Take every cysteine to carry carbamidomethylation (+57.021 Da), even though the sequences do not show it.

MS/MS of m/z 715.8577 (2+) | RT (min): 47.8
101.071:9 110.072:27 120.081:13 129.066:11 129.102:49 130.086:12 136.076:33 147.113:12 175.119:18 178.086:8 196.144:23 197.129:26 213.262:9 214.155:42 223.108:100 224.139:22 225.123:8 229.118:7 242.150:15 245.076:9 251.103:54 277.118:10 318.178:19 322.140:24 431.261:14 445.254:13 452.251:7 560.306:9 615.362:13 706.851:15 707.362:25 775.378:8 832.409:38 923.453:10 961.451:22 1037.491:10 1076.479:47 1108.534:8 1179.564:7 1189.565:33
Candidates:
- QLIDEGCAVNGVR (99%)
Elemental formula: C58H99N19O21S; Monoisotopic mass: 1429.6984 Da; Share of listed intensity explained: 36%; Protein: ZP domain-containing protein (DPMN_170391, A0A9D4IEJ2); Location: 222-234; Protein's organism: Dreissena polymorpha; Order not fixed by the main ion series: Q1-L2, G6-C7, A8-V9, N10-V12
Identified fragments: 101.071 [a1] | 175.119 [y1] | 214.155 [a2] | 224.139 [b2-H2O] | 225.123 [b2-NH3] | 242.150 [b2] | 445.254 [y4] | 452.251 [b4-H2O] | 615.362 [y6] | 706.851 [parent-H2O 2+] | 832.409 [y8] | 961.451 [y9] | 1076.479 [y10] | 1189.565 [y11]

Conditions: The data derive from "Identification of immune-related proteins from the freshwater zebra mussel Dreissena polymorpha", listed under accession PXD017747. organism=Dreissena polymorpha. Protein cleavage by trypsin. The mass spectrometer was Q Exactive HF.